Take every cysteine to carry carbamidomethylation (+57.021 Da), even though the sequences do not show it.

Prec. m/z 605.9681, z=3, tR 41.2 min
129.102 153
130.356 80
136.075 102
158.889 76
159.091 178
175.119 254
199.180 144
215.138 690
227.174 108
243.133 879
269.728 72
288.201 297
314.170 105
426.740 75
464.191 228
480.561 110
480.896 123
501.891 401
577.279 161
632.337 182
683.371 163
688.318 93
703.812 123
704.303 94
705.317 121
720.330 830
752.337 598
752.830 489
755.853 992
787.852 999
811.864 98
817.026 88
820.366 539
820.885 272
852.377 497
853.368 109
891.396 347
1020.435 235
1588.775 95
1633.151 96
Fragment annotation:
- 175.119: y1
- 464.191: y3
- 577.279: y4
- 820.366: y6
- 891.396: y7
- 1020.435: y8
- 227.174: b2
- 683.371: b6
- 199.180: a2
- 314.170: internal-IEA
Possible identities:
- LLEVNNIEADQICER [near certain, 99%]
Mods: only the fixed ones
Chemical formula: C75H126N22O28S
Mass error: -0.4 ppm
Intensity explained: 20%
Bond coverage: 8 of 14
Source protein: Delta(3),Delta(2)-enoyl-CoA isomerase (ech-4, Q09603)
Neutral mass: 1814.882 Da
Order taken from the database: E3-N6, D10-Q11, C13-E14

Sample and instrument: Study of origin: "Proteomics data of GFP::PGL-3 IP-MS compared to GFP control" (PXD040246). Sample species: Caenorhabditis elegans. The sample: material: embryos; treatment: heat stress (26 °C); extract: GFP-Trap immunoprecipitation. Proteolysis: trypsin. Note that the data were acquired on Orbitrap Exploris 480 with HCD fragmentation.